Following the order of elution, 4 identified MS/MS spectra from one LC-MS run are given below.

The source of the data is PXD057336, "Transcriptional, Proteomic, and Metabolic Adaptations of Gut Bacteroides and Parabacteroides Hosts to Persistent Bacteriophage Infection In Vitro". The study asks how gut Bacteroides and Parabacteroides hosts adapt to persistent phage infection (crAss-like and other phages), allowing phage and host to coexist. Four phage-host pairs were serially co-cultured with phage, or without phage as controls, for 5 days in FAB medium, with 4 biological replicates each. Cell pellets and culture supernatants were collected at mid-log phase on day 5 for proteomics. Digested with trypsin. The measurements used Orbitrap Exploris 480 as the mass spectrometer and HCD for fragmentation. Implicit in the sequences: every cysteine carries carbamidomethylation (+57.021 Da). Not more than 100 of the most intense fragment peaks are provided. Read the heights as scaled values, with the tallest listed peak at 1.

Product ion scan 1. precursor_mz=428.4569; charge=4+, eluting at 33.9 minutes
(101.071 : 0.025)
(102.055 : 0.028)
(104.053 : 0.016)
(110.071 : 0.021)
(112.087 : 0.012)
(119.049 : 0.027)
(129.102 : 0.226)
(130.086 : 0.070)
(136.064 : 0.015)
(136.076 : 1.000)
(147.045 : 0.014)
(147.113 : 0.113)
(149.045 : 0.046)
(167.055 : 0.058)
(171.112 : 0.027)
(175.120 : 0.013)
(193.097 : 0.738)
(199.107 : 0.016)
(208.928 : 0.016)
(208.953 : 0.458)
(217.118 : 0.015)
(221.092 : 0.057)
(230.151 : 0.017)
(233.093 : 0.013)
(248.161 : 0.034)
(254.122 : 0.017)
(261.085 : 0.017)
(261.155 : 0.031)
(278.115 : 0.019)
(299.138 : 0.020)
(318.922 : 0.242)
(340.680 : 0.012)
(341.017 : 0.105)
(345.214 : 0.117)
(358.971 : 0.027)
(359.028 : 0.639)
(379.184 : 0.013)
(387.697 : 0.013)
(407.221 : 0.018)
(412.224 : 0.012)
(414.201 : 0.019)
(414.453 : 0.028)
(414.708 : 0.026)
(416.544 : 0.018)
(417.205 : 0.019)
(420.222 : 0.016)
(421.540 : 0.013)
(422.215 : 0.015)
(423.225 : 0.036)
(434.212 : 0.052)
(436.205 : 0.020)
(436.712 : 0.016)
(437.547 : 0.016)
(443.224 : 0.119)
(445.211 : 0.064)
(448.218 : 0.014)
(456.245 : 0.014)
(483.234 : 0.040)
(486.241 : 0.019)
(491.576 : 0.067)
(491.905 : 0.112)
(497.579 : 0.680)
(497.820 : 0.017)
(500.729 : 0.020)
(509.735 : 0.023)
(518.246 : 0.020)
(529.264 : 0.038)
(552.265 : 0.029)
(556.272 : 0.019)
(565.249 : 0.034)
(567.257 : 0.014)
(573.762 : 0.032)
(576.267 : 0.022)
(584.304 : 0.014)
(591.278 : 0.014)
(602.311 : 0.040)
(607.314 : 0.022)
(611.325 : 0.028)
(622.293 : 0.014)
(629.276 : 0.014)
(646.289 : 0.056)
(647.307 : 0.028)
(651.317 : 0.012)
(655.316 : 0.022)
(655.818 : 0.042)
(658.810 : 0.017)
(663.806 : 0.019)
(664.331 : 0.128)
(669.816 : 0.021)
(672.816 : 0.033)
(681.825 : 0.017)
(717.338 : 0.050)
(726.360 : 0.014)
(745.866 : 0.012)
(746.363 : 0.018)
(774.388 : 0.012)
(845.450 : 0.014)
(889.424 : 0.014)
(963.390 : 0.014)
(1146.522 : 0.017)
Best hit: GYYNRPDKDEQPTK (0.99)
Elemental formula: C74H111N21O26; Mass error: -1.4 ppm; Residues the ladder does not order: P6-D7, E10-Q11
Fragment assignments:
- 101.071: immonium Q
- 102.055: immonium E
- 112.087: immonium R-NH3
- 129.102: y1-H2O
- 130.086: y1-NH3
- 136.076: immonium Y
- 147.113: y1
- 171.112: PT-CO internal
- 193.097: a2
- 199.107: PT internal
- 221.092: b2
- 230.151: y2-H2O
- 248.161: y2
- 278.115: YN internal
- 345.214: y3
- 414.201: y13 4+
- 414.453: y13 4+ isotope
- 414.708: y7-NH3 2+
- 423.225: y7 2+
- 434.212: YNR internal
- 443.224: y11 3+
- 456.245: y4-NH3
- 483.234: NRPD internal
- 497.579: y12 3+
- 529.264: y9 2+
- 584.304: y5-H2O
- 602.311: y5
- 607.314: y10 2+
- 655.818: y11-NH3 2+
- 664.331: y11 2+
- 717.338: y6
- 745.866: y12 2+
- 746.363: y12 2+ isotope
- 845.450: y7

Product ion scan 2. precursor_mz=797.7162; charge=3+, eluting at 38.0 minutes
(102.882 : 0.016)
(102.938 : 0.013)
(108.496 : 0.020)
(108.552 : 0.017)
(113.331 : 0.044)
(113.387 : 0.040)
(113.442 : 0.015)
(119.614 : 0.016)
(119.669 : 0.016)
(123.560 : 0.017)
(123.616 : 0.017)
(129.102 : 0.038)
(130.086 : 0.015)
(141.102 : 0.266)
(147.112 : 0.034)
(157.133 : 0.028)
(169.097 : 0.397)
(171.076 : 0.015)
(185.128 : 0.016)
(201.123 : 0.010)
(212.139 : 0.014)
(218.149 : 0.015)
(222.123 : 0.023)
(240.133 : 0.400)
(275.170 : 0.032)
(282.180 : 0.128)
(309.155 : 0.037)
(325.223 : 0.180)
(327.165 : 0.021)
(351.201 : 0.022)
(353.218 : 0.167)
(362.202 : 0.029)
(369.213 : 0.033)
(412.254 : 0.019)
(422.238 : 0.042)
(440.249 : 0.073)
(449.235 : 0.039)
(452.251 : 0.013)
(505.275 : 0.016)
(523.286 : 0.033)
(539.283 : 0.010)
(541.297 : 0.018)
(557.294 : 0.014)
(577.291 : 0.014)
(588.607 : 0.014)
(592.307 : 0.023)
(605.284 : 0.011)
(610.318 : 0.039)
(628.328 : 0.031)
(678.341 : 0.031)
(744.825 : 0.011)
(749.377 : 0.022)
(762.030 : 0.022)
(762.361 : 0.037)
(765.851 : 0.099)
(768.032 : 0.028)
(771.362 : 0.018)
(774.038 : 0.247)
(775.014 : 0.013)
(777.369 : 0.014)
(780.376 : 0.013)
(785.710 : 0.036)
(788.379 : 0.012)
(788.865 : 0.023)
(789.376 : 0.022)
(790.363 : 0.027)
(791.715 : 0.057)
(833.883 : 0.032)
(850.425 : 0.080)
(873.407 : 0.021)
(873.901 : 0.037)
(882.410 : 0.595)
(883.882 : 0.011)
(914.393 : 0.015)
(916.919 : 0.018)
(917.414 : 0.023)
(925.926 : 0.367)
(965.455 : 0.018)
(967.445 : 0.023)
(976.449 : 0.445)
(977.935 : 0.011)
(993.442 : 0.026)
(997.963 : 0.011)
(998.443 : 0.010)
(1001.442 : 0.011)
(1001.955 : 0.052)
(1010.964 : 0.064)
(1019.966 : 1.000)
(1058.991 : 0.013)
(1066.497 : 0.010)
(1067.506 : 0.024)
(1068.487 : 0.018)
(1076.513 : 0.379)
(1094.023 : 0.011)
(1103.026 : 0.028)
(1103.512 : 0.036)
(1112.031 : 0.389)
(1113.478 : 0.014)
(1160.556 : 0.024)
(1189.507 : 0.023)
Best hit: APALSTSPSGGRENTDTATQSSGAK (0.99)
Elemental formula: C95H159N31O41; Mass error: -1.8 ppm; Residues the ladder does not order: G10-N14
Fragment assignments:
- 129.102: y1-H2O
- 130.086: y1-NH3
- 141.102: a2
- 147.112: y1
- 157.133: AL-CO internal
- 169.097: b2
- 185.128: AL internal
- 201.123: y2-NH3
- 212.139: a3
- 218.149: y2
- 222.123: b3-H2O
- 240.133: b3
- 275.170: y3
- 282.180: PAL internal
- 325.223: a4
- 353.218: b4
- 362.202: y4
- 369.213: PALS internal
- 412.254: a5
- 422.238: b5-H2O
- 440.249: b5
- 449.235: y5
- 523.286: b6-H2O
- 541.297: b6
- 557.294: PALSTS internal
- 577.291: y6
- 610.318: b7-H2O
- 628.328: b7
- 678.341: y7
- 749.377: y8
- 762.361: b16-H2O 2+
- 771.362: b16 2+
- 774.038: y24 3+
- 790.363: y16 2+
- 791.715: prec-H2O 3+
- 833.883: y17 2+
- 850.425: y9
- 873.407: y18-H2O 2+
- 873.901: y18-NH3 2+
- 882.410: y18 2+
- 916.919: y19-H2O 2+
- 917.414: y19-NH3 2+
- 925.926: y19 2+
- 965.455: y10
- 967.445: y20-H2O 2+
- 976.449: y20 2+
- 1010.964: y21-H2O 2+
- 1019.966: y21 2+
- 1058.991: b22 2+
- 1066.497: y11
- 1067.506: y22-H2O 2+
- 1076.513: y22 2+
- 1103.026: y23-H2O 2+
- 1103.512: y23-NH3 2+
- 1112.031: y23 2+
- 1160.556: y24 2+

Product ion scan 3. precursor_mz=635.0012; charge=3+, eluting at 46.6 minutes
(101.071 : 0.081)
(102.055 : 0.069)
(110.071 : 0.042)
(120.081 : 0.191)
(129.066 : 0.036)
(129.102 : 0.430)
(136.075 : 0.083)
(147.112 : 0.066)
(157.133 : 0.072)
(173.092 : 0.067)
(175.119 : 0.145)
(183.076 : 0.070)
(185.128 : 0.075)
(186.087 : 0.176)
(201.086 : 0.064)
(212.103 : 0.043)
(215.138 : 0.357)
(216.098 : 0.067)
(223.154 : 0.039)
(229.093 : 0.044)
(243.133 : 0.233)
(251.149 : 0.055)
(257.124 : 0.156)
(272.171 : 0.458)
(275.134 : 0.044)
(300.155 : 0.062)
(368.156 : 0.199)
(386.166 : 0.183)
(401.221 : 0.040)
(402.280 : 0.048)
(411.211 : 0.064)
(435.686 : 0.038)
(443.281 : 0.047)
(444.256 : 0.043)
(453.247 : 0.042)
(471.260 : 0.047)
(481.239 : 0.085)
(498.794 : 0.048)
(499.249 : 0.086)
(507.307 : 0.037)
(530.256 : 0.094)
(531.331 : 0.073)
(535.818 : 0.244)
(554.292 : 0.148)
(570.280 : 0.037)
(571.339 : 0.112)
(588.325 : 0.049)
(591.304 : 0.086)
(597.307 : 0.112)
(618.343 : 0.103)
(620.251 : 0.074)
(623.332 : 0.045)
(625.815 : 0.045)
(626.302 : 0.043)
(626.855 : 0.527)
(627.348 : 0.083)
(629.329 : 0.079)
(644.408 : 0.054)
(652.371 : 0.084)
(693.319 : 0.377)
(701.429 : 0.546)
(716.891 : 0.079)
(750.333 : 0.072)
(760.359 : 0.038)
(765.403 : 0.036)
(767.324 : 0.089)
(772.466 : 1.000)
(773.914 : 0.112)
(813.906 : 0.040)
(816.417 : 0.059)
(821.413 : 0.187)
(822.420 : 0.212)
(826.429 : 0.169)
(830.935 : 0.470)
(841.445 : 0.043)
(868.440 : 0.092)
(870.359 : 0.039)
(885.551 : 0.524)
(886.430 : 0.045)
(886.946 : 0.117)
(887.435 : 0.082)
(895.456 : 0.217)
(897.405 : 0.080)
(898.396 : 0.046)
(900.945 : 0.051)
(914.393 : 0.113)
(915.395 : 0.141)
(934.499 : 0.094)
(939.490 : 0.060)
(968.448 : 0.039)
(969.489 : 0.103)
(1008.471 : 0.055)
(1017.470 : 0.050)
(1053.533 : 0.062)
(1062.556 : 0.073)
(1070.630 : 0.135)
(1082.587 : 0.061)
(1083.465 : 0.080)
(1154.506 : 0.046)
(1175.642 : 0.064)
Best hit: LENNEKLQIKYEEPR (0.99)
Elemental formula: C83H135N23O28; Mass error: -1.5 ppm; Residues the ladder does not order: none
Fragment assignments:
- 101.071: immonium Q
- 102.055: immonium E
- 136.075: immonium Y
- 175.119: y1
- 215.138: a2
- 243.133: b2
- 272.171: y2
- 411.211: y6 2+
- 530.256: y4
- 554.292: y13 3+
- 588.325: y9 2+
- 597.307: y14 3+
- 629.329: prec-NH3 3+
- 652.371: y10 2+
- 693.319: y5
- 716.891: y11 2+
- 765.403: y12-NH3 2+
- 773.914: y12 2+
- 816.417: b13 2+
- 821.413: y6
- 822.420: y13-NH3 2+
- 830.935: y13 2+
- 841.445: b7
- 886.946: y14-NH3 2+
- 895.456: y14 2+
- 934.499: y7
- 1062.556: y8
- 1082.587: b9
- 1175.642: y9

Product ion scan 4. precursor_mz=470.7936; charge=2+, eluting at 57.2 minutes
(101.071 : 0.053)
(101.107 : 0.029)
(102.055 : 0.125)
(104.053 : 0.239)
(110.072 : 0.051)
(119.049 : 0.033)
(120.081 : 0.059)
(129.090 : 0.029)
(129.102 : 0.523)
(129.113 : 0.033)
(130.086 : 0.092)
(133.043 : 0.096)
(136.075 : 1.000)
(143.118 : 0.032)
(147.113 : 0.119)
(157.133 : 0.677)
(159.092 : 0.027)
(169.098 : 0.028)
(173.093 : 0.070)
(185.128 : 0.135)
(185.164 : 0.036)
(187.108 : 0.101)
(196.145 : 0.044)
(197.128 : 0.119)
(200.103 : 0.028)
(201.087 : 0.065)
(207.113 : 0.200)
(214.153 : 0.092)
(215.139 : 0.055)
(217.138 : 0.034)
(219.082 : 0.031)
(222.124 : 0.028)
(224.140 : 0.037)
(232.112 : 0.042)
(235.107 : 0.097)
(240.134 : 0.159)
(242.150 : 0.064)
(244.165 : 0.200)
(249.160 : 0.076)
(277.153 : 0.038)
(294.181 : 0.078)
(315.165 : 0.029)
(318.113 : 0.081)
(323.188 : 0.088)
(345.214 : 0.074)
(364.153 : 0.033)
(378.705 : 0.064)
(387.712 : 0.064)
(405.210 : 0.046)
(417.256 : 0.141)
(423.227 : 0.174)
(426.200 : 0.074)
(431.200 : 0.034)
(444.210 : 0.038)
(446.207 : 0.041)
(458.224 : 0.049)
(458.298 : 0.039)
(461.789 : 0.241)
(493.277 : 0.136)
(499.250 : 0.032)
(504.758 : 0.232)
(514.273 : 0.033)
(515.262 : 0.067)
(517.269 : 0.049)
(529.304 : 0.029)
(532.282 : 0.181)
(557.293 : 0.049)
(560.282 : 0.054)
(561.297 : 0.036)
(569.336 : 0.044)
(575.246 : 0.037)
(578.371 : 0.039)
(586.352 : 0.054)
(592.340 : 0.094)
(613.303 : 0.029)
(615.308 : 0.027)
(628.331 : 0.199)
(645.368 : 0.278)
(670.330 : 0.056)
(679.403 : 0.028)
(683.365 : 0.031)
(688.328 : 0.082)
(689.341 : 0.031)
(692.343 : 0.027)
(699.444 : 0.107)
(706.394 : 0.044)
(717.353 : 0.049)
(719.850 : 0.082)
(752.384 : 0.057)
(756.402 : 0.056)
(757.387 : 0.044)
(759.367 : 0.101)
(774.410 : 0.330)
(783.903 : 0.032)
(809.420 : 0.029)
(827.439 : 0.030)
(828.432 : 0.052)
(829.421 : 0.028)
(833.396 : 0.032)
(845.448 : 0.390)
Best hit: QLLQITPK (0.90)
Elemental formula: C43H77N11O12; Mass error: -2.8 ppm; Residues the ladder does not order: Q1-L2
Fragment assignments:
- 101.071: a1
- 101.107: immonium K
- 129.102: y1-H2O
- 130.086: y1-NH3
- 147.113: y1
- 214.153: a2
- 224.140: b2-H2O
- 242.150: b2
- 244.165: y2
- 345.214: y3
- 458.298: y4
- 461.789: prec-H2O 2+
- 569.336: y5-NH3
- 578.371: b5-H2O
- 586.352: y5
- 679.403: b6-H2O
- 699.444: y6
Probably mixed in: AIEKADMLYAEIDRNK (4+, m/z 470.74): b2 185.128, y3 417.256, y4 532.282, b6 628.331, y5 645.368, b7 759.367, y6 774.410, y7 845.448